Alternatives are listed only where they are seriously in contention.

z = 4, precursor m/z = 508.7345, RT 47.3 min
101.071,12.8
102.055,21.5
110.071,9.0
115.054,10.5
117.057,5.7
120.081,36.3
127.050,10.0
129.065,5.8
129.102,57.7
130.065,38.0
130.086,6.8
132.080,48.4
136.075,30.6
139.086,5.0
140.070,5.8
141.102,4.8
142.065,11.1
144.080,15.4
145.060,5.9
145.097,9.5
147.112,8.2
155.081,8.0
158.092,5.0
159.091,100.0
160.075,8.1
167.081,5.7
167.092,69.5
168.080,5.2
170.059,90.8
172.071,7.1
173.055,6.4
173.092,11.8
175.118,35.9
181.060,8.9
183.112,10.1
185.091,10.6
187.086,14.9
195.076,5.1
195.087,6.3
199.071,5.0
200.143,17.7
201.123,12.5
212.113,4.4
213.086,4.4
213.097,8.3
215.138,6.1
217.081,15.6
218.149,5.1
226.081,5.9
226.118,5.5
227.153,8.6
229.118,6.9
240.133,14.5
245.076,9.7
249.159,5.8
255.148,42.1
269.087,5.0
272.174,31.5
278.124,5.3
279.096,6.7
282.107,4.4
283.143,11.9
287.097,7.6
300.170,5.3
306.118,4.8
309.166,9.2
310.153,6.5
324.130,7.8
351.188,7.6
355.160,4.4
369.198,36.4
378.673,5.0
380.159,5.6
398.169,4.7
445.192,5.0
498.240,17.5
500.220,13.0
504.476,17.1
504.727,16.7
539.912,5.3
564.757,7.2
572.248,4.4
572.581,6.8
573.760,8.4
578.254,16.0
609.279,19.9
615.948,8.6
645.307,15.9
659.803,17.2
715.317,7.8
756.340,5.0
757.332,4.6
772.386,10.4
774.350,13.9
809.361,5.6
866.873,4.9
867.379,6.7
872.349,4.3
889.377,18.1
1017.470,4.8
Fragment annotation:
175.118: y1
369.198: y2
498.240: y3
645.307: y4
774.350: y5
889.377: y6
445.192: y6^2
1017.470: y7
573.760: y8^2
609.279: y9^2
659.803: y10^2
809.361: y13^2
539.912: y13^3
866.873: y14^2
578.254: y14^3
615.948: y15^3
300.170: b2
158.092: y1-17
351.188: y2-18
756.340: y5-18
378.673: y5-18^2
872.349: y6-17
564.757: y8-18^2
715.317: y11-17^2
272.174: a2
504.476: p-17^4
287.097: int DGN
101.071: immonium Q
102.055: immonium E
110.071: immonium H
120.081: immonium F
159.091: immonium W
504.727: p-17^4 iso1
867.379: y14^2 iso1
Possible sequences:
#1 WLDGNQTAEKDEFEH[+57.0215]R, probability 0.90
Modifications: carbamidomethylation on H15; Molecular formula: C87H126N26O31; Monoisotopic mass: 2030.9082 Da; Bond coverage: 13 of 15; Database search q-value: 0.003; Precursor neutral mass: 2030.909 Da; Order taken from the database: G4-Q6

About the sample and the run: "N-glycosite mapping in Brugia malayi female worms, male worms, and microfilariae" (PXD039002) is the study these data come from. Source species: Brugia malayi. The protease used was trypsin. Mass spectrometer: Q Exactive. Fragmentation method: HCD.